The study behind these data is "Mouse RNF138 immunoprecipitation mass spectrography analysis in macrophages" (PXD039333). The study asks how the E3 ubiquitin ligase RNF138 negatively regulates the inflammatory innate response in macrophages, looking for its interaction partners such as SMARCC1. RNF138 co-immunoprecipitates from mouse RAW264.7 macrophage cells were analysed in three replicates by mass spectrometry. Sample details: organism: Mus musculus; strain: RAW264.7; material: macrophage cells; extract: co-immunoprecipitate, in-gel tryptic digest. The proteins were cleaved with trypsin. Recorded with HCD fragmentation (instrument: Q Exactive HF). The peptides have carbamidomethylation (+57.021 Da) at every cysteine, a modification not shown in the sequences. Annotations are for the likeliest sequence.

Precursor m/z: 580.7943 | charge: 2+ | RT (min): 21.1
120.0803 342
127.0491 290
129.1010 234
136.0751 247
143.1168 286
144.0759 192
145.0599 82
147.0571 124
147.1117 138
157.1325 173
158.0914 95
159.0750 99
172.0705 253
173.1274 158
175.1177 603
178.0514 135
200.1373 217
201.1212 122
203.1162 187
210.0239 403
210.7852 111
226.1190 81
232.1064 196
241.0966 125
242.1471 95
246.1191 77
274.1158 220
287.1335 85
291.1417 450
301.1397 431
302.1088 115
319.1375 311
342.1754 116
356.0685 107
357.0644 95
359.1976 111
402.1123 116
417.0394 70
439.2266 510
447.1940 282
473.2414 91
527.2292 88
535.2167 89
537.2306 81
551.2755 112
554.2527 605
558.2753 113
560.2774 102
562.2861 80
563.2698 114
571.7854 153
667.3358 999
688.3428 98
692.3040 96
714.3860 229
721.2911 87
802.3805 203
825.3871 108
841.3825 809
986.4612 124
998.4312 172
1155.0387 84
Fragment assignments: immonium F 120.0803; y1-NH3 158.0914; y1 175.1177; y3-NH3 342.1754; y3 359.1976; b3 447.1940; y4 473.2414; b4 560.2774; precursor-H2O^2 571.7854; b5 688.3428; y6 714.3860; b6 802.3805; b8 986.4612
Possible peptides:
1) [Formyl]-RFDLQNPSR: 0.30
Precursor neutral mass: 1159.574 Da